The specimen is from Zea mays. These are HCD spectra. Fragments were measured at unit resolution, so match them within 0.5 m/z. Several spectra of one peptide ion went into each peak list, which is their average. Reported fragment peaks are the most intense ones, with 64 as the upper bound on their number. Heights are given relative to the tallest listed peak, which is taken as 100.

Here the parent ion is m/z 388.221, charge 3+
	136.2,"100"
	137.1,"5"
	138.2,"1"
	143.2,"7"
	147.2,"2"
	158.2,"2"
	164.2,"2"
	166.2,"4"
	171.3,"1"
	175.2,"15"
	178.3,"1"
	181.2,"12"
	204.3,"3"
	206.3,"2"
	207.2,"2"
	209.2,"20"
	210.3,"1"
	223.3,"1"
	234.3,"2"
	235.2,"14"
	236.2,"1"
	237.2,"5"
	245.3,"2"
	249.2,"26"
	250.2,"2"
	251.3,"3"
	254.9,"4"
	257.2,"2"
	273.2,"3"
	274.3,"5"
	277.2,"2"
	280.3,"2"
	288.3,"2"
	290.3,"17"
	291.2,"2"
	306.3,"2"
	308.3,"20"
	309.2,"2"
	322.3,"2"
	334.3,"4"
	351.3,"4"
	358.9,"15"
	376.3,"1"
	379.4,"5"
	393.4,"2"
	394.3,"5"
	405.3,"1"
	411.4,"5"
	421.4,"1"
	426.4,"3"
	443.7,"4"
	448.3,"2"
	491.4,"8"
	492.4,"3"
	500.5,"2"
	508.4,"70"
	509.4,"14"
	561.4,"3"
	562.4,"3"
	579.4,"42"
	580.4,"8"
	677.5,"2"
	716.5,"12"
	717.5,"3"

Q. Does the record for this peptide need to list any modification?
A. The answer is no.

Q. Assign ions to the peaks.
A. y1 175.2, y2 274.3, y3 411.4, y4 508.4, y5 579.4, y5^2 290.3, y6 716.5, y6^2 358.9, b3 334.3, y3-NH3 394.3, y5-NH3 562.4, a2 249.2, a3 306.3, immonium Y 136.2, y4 iso1 509.4, y5 iso1 580.4, y6 iso1 717.5

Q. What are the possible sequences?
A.
  YIGLHAPHVR (confidence 99%)